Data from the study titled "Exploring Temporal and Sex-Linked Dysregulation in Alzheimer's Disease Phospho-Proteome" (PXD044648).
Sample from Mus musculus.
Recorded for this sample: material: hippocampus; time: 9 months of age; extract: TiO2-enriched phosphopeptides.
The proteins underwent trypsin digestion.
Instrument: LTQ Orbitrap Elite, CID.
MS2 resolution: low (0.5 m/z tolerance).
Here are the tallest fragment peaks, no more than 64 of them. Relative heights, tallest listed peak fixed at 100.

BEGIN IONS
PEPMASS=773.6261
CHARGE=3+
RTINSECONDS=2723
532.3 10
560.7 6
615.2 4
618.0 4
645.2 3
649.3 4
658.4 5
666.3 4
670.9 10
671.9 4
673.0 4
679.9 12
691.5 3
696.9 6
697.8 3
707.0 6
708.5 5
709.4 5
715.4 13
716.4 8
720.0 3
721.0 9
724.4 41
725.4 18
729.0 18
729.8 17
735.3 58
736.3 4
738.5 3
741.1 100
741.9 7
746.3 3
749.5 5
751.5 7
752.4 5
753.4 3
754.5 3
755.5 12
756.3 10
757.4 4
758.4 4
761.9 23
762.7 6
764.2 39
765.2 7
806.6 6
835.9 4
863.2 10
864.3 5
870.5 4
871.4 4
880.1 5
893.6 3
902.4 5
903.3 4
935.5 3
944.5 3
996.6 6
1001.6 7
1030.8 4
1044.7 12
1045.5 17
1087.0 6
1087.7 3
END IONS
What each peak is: 764.2 [y6] | 863.2 [y7 +V] | 1044.7 [y17++] | 735.3 [y18+++ +D] | 679.9 [b12-H3PO4++] | 729.0 [b12++ or b13-H3PO4++] | 741.1 [p-H3PO4+++] | 765.2 [y6 13C] | 864.3 [y7 13C]
Shortlist:
- DDSNEEENKDS[Phospho]LVDDEEEK [0.90]
- DDS[Phospho]NEEENKDSLVDDEEEK [0.05]
The site of the modification is ambiguous.
Elemental formula: C87H136N23O49P
Backbone bonds with an ion: 4 of 18
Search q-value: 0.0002
From protein: Thioredoxin-related transmembrane protein 4 (Tmx4, Q8C0L0)
Protein positions: 245-263
Species: Mus musculus
Observed mass: 2317.856 Da